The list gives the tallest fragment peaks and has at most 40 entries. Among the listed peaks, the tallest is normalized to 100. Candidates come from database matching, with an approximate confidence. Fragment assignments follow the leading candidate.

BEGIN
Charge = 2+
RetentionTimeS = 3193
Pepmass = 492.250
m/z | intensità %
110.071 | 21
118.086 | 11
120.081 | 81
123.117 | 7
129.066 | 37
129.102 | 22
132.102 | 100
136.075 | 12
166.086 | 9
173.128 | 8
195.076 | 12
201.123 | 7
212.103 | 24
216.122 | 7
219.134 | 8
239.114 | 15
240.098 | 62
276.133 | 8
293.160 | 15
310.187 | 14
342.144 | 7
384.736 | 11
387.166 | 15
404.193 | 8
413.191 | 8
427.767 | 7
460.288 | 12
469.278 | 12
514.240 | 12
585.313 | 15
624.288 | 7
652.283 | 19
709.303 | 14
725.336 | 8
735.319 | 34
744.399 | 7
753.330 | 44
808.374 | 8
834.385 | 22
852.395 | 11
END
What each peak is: {"132.102": "y1+", "469.278": "y4+", "744.399": "y6+", "240.098": "b2+", "387.166": "b3+", "652.283": "b5+", "753.330": "b6+", "852.395": "b7+", "735.319": "b6-H2O+", "834.385": "b7-H2O+", "212.103": "a2+", "624.288": "a5+", "725.336": "a6+", "173.128": "internal-TV-CO", "201.123": "internal-TV", "239.114": "internal-HT", "276.133": "internal-QF", "404.193": "internal-QFQ", "413.191": "internal-FQH", "514.240": "internal-FQHT", "110.071": "immonium H", "120.081": "immonium F"}
Possible sequences:
1. [Gln->pyro-Glu]-QQFQHTVL, confident
Mods: cyclisation to pyroglutamate on the N-terminus
Formula: C45H66N12O13
Theoretical neutral mass: 982.4872 Da
Species: Homo sapiens
Order taken from the database: Q1-Q2

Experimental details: The specimen is from Homo sapiens. The study tests how the acetonitrile concentration used to elute MHC class I ligands from C18 cartridges changes which ligands are recovered, including modified peptides and allele-specific ligands. Immunoprecipitated MHC eluates from one cell line lysate were split and eluted with 5%, 20%, 35%, 50% acetonitrile or a sequential mix. The data also support a new MHC class I ligand prediction algorithm. Conditions of this sample: strain: LP-1; material: cell line MHC class I immunopeptides; extract: sequential acetonitrile elution (mix). The experiment did not involve protease digestion of the sample. Instrument: Q Exactive; fragmentation: HCD.